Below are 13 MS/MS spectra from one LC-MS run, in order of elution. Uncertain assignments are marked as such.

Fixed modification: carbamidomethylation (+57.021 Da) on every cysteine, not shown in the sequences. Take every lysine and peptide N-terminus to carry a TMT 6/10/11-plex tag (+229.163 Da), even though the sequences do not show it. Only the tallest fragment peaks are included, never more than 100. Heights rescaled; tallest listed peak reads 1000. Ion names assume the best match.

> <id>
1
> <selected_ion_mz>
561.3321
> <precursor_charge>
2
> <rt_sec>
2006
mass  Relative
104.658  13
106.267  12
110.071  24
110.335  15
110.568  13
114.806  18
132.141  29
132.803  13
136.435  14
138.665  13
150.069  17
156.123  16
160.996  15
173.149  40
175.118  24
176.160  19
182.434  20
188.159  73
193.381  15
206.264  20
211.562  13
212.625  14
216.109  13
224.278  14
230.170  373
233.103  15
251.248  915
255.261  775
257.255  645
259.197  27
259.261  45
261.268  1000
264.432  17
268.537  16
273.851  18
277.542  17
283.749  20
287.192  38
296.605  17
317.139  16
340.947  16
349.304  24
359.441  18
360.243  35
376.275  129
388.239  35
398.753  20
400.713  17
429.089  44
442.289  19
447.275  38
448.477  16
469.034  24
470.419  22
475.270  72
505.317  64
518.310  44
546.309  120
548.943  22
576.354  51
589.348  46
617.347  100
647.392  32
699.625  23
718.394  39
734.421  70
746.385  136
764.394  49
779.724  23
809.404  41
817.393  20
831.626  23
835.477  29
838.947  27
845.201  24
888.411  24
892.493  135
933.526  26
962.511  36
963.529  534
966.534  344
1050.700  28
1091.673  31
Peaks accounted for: no assignments
Top candidate: none found

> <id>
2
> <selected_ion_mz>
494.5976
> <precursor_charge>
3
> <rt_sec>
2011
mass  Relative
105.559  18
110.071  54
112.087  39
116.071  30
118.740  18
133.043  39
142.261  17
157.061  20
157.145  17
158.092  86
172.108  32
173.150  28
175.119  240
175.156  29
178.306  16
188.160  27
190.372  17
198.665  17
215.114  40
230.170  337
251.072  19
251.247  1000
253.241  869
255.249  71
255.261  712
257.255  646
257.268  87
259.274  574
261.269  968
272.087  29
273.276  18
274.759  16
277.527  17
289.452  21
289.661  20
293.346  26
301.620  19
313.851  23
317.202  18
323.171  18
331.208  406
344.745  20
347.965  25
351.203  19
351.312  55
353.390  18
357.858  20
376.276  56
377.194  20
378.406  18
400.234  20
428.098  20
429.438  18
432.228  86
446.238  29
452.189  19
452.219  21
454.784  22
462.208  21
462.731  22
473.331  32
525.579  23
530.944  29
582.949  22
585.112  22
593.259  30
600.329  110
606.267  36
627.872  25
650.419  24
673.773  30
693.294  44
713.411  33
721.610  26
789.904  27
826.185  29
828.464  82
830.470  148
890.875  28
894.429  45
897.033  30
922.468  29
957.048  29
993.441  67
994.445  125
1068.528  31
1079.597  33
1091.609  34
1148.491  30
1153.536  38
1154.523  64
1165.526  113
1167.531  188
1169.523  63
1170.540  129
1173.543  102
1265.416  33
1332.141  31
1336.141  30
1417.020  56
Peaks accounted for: y1 = 175.119 | y3 = 331.208 | y4 = 446.238 | y5 = 606.267 | y6 = 693.294 | b1 = 317.202 | b2 = 432.228 | y1-NH3 = 158.092 | y2-NH3 = 215.114 | imm(R-NH3) = 112.087 | imm(C(cam)) = 133.043 | tag ion = 230.170
Top candidate: SDKSCDVGR
Probability correct: 90%
Calculated mass: 1480.7710 Da; Error: -0.0 ppm; Backbone bonds with an ion: 7 of 8; Source protein: Uncharacterized protein (MGAL_10B086824, A0A8B6F9D5)

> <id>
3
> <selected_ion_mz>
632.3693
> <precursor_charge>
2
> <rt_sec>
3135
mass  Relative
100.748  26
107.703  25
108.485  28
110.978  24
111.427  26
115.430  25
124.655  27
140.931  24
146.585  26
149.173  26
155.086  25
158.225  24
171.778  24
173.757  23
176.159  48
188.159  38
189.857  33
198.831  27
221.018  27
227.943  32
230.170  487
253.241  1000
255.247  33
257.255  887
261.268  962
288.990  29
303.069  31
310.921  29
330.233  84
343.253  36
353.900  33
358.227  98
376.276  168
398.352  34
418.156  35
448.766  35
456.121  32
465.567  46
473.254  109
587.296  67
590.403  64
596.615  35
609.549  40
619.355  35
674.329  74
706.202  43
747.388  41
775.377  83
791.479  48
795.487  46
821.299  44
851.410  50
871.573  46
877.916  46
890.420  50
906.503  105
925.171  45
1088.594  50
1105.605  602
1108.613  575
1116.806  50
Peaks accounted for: y1 = 376.276 | y3 = 590.403 | y5 = 791.479 | y6 = 906.503 | b1 = 358.227 | b2 = 473.254 | b3 = 587.296 | b4 = 674.329 | b5 = 775.377 | a1 = 330.233 | tag ion = 230.170
Top candidate: QDNSTLK
Probability correct: 75%

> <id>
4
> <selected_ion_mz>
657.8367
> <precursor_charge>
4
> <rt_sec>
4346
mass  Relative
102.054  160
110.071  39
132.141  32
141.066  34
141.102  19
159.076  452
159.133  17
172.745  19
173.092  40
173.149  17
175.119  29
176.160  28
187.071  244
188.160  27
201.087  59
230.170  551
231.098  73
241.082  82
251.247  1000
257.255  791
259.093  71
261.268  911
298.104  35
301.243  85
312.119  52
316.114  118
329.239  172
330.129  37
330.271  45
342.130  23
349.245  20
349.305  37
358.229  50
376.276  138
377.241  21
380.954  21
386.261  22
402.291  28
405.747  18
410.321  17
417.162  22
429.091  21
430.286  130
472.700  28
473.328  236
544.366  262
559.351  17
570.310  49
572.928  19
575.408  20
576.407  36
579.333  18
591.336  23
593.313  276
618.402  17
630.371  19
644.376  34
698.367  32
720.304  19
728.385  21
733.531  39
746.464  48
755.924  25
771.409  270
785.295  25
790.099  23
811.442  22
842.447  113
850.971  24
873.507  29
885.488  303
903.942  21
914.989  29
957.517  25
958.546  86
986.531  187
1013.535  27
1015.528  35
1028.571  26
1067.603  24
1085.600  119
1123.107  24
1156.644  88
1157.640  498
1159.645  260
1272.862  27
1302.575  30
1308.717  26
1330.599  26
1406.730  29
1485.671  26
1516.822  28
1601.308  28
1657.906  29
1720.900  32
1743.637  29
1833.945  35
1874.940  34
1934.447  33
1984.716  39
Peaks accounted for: no assignments
Top candidate: none found

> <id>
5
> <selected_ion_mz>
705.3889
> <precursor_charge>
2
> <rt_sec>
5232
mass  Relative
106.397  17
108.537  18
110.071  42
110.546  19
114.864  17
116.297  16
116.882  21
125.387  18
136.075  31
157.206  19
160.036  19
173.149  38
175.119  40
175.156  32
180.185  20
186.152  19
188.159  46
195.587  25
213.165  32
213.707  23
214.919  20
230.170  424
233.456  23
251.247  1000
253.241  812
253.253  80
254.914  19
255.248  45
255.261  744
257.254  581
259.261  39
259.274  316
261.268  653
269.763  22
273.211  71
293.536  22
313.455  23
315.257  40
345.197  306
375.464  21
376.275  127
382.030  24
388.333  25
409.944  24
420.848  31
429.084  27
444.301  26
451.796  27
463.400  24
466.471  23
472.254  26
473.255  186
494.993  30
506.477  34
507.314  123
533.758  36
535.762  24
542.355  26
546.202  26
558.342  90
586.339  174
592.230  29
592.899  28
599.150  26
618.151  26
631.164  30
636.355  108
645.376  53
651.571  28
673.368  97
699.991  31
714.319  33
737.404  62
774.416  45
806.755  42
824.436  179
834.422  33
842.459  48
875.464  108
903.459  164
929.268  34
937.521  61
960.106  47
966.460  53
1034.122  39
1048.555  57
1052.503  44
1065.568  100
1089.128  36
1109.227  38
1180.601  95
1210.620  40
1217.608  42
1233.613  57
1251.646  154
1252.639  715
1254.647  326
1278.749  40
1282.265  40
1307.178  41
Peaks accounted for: y1 = 376.275 | y2 = 507.314 | y3 = 636.355 | y4 = 737.404 | y5 = 824.436 | y6 = 937.521 | y7 = 1065.568 | b1 = 345.197 | b2 = 473.255 | b3 = 586.339 | b4 = 673.368 | b5 = 774.416 | b6 = 903.459 | y7-NH3 = 1048.555 | a3 = 558.342 | a4 = 645.376 | a6 = 875.464 | tag ion = 230.170
Top candidate: DQLSTEMK
Probability correct: 99%
Calculated mass: 1408.7638 Da; Error: -0.4 ppm; Backbone bonds with an ion: 7 of 7

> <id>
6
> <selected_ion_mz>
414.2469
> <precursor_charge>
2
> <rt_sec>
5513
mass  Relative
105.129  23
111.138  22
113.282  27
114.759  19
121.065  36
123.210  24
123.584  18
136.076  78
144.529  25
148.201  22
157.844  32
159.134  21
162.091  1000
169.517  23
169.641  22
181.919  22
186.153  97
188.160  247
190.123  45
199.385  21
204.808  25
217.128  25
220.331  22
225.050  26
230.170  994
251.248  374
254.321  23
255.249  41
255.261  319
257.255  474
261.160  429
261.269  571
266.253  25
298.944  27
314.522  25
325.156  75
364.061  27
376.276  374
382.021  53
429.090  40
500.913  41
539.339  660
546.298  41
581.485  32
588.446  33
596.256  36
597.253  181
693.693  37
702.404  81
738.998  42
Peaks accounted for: no assignments
Top candidate: no reliable match

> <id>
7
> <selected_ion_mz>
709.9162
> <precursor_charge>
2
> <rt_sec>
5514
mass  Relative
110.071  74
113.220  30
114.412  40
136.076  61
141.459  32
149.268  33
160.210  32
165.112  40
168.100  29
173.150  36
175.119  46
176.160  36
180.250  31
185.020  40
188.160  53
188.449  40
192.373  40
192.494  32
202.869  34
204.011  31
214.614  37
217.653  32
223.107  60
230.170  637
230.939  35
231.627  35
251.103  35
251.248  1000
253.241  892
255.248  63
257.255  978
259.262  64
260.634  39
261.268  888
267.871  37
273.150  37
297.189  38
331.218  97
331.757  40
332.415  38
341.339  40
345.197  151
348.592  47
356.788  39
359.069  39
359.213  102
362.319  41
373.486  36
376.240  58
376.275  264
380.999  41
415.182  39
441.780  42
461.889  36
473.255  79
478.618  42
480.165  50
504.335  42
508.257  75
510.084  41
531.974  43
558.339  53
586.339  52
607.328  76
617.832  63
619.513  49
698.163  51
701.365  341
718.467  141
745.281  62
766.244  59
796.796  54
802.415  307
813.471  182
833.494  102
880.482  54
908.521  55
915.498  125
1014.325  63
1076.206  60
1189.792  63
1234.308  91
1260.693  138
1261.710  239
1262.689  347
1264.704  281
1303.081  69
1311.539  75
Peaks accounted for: y1 = 376.275 | y2 = 504.335 | y4 = 718.467 | y5 = 833.494 | b1 = 359.213 | b2 = 473.255 | b3 = 586.339 | b4 = 701.365 | b5 = 802.415 | b6 = 915.498 | a1 = 331.218 | tag ion = 230.170
Top candidate: ENLDTIQK
Probability correct: 85%
Calculated mass: 1417.8182 Da; Error: -0.3 ppm; Backbone bonds with an ion: 7 of 7; Source protein: 4-hydroxyphenylpyruvate dioxygenase (MGAL_10B086676, A0A8B6BF89)

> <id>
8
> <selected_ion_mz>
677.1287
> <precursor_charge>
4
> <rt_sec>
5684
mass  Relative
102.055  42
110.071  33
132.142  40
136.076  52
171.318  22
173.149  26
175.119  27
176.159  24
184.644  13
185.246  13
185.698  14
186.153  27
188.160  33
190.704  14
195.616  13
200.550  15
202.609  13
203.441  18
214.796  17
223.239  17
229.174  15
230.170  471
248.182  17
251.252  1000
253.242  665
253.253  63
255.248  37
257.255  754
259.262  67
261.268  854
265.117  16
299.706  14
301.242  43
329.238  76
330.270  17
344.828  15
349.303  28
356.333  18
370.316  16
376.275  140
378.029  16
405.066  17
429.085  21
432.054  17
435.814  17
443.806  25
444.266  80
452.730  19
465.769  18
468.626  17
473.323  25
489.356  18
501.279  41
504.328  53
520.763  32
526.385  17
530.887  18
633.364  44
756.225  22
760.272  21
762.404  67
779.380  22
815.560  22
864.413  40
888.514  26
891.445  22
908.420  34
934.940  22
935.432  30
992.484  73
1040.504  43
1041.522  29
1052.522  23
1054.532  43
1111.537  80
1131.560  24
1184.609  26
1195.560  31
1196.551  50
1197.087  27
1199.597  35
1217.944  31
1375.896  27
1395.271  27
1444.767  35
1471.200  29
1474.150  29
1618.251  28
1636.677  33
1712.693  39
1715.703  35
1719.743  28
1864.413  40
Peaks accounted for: y1 = 376.275 | y2 = 504.328 | y3 = 633.364 | y4 = 762.404 | y5 = 891.445 | y6 = 992.484 | b1 = 329.238 | b2 = 444.266 | y7-NH3 = 1131.560 | a1 = 301.242 | imm(E) = 102.055 | tag ion = 230.170
Top candidate: VDKLEQSEAVRTEEEQK
Probability correct: 75%

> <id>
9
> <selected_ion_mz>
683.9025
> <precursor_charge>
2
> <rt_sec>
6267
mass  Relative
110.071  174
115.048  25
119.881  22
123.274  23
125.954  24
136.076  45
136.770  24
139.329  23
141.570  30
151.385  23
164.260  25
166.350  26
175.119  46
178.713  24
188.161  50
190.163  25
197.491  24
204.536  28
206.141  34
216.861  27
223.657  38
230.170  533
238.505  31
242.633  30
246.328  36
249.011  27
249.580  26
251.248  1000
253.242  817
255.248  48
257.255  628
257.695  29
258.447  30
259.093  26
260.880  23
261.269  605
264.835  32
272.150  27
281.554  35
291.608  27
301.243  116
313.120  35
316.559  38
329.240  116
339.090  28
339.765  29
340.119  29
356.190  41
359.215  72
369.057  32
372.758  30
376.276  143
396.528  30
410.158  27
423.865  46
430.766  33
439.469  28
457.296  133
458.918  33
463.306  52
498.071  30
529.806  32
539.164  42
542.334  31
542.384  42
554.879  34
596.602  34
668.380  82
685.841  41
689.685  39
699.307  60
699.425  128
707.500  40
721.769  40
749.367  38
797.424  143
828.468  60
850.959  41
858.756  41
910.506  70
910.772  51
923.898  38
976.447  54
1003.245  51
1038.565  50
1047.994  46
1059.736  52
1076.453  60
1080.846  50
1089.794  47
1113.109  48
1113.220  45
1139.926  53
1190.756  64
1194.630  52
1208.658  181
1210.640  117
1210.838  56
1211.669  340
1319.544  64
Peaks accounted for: y1 = 376.276 | y3 = 668.380 | y4 = 797.424 | y5 = 910.506 | y6 = 1038.565 | b1 = 329.240 | b2 = 457.296 | b4 = 699.425 | b5 = 828.468 | a1 = 301.243 | a3 = 542.384 | imm(Y) = 136.076 | tag ion = 230.170
Top candidate: VQIEEYK
Probability correct: 80%

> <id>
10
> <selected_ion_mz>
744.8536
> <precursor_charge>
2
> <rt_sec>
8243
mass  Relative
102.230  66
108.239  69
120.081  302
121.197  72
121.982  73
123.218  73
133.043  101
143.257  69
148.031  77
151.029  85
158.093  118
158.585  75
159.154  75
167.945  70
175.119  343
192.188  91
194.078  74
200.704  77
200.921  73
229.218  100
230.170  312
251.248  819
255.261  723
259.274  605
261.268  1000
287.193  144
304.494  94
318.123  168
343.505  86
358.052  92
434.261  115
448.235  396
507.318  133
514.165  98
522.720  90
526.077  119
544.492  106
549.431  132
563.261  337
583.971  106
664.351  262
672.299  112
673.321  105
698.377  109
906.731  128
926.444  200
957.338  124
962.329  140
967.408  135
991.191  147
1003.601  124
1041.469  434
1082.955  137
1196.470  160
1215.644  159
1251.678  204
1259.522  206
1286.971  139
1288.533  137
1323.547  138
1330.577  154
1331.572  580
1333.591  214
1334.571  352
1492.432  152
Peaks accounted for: y1 = 175.119 | y3 = 448.235 | y4 = 563.261 | b1 = 287.193 | b2 = 434.261 | b4 = 664.351 | b6 = 926.444 | b7 = 1041.469 | y1-NH3 = 158.093 | y2-NH3 = 318.123 | a3 = 507.318 | imm(F) = 120.081 | imm(C(cam)) = 133.043 | tag ion = 230.170
Top candidate: GFTEFDDLCR
Probability correct: 85%
Calculated mass: 1487.6918 Da; Error: +0.6 ppm; Backbone bonds with an ion: 6 of 9

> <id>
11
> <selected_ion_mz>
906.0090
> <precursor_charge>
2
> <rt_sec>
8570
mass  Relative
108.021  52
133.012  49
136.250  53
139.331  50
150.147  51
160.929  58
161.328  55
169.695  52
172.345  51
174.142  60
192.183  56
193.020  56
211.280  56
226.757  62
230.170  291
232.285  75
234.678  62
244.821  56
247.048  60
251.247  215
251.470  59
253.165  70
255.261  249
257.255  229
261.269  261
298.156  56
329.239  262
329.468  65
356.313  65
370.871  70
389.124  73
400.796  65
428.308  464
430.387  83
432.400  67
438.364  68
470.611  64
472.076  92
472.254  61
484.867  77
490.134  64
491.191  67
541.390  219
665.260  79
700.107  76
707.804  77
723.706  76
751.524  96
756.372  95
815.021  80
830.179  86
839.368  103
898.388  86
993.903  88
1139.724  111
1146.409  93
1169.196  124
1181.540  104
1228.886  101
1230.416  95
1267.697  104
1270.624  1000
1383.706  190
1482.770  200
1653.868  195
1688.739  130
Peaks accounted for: y11 = 1270.624 | y12 = 1383.706 | y13 = 1482.770 | b1 = 329.239 | b2 = 428.308 | b3 = 541.390 | b5 = 751.524 | y4-NH3 = 472.254 | tag ion = 230.170
Top candidate: VVIPLPEESENVTR
Probability correct: 60%

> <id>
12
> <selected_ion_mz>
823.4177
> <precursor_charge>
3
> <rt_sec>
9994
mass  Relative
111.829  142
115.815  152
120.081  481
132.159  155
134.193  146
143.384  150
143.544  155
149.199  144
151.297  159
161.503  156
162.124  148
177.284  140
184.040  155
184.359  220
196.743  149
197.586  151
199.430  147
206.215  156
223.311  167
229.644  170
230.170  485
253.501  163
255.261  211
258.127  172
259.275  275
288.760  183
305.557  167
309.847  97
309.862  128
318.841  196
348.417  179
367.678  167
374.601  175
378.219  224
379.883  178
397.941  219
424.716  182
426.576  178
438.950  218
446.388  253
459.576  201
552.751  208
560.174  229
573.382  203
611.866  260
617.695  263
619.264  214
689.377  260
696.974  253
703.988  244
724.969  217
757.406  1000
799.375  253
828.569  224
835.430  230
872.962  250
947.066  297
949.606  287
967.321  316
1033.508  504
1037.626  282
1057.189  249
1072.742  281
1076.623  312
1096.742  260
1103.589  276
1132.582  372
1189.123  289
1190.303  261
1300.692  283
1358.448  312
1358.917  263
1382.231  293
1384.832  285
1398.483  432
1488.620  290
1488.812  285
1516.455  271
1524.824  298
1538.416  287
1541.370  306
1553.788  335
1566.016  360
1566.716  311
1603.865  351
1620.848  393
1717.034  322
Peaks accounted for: y5 = 835.430 | b5 = 757.406 | b7 = 1033.508 | b8 = 1132.582 | y4-H2O = 689.377 | imm(F) = 120.081 | tag ion = 230.170
Top candidate: IADNNFEVIDCLQSDEK
Probability correct: 35%

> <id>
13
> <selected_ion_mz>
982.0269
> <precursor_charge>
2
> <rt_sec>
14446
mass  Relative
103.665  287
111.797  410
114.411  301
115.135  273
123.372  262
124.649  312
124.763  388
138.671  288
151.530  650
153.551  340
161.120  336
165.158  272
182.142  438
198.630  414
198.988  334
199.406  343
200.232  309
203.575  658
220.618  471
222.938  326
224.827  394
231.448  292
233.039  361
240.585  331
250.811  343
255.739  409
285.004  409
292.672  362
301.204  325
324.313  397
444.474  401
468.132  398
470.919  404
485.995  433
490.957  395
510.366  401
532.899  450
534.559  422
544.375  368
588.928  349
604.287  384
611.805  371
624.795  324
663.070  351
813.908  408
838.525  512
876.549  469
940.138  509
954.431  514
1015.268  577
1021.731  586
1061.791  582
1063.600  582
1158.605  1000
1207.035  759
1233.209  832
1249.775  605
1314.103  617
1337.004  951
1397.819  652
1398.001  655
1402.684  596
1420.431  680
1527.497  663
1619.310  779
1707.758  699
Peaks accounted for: no assignments
Top candidate: unidentified

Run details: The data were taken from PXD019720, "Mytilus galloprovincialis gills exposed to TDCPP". Sample from Mytilus galloprovincialis. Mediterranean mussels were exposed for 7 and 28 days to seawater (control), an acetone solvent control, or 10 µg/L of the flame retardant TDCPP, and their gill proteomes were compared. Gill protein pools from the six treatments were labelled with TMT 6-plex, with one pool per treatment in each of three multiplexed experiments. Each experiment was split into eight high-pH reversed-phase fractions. Proteolysis was carried out with trypsin. MS instrument: LTQ Orbitrap Elite.